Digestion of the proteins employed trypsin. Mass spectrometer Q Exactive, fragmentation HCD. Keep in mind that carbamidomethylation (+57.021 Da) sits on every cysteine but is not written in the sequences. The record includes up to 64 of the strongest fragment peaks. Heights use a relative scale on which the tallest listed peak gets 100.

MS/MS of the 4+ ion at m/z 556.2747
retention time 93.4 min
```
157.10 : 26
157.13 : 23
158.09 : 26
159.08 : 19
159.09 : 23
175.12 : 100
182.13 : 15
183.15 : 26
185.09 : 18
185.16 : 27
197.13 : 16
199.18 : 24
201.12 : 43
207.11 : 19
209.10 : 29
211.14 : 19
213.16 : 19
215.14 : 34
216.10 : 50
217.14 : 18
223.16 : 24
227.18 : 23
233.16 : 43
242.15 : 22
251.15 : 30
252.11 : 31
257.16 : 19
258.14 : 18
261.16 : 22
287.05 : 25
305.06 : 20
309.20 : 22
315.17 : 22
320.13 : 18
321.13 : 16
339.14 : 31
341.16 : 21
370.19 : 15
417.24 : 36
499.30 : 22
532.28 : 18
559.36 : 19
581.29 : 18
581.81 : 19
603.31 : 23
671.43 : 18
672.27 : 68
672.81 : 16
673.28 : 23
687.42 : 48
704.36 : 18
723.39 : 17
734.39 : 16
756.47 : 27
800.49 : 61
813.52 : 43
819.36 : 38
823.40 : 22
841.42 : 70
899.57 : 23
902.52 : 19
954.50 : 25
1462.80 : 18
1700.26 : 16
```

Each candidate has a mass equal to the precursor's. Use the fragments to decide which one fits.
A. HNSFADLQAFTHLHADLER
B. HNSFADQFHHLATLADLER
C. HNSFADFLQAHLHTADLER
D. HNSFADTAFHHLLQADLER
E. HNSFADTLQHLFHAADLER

HNSFADFLQAHLHTADLER, labeled C. Count of matched b and y ions: 7 for A, 7 for B, 12 for C, 7 for D and 7 for E.

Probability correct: 99%
Peak assignments: 175.12 y1 | 417.24 y3 | 532.28 y4 | 603.31 y5 | 704.36 y6 | 841.42 y7 | 954.50 y8 | 581.81 y10^2 | 252.11 b2 | 339.14 b3 | 672.27 b6 | 819.36 b7 | 158.09 y1-17 | 823.40 y7-18 | 321.13 b3-18